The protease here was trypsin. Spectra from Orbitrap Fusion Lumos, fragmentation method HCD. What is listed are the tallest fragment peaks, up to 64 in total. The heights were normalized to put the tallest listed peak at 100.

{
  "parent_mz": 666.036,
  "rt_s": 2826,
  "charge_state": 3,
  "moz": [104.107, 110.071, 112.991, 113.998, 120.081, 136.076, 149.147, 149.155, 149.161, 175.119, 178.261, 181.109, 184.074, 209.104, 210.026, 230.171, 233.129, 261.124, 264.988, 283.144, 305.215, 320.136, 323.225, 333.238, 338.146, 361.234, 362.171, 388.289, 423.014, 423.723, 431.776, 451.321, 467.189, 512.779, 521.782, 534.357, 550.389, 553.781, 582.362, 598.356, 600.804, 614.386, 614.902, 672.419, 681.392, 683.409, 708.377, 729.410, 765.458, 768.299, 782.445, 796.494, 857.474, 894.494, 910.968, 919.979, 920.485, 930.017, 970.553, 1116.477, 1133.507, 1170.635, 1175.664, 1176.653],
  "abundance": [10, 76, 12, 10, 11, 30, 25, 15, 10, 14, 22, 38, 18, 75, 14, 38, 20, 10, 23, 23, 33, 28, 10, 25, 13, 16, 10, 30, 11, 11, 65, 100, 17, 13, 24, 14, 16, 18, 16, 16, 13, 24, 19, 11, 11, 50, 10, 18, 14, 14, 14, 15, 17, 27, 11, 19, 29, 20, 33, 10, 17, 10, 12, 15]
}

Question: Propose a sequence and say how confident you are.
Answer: HAEEWDK(tmtpro)ITMK(tmtpro) (prob. 99%)

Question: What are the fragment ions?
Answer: immonium H = 110.071, a2 = 181.109, b2 = 209.104, whole tag = 305.215, b3-H2O = 320.136, b3 = 338.146, y1 = 451.321, b4 = 467.189, y2 = 582.362, b7++ = 600.804, y5++ = 614.902, y6++ = 672.419, y3 = 683.409, y7++ = 765.458, b6 = 768.299, y4 = 796.494, y9++ = 894.494, y10++ = 930.017

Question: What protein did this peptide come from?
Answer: Amine oxidase [flavin-containing] A (Maoa, Q64133), residues 148 to 158.

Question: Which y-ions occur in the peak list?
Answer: y1, y2, y3, y4, y5, y6, y7, y9 and y10.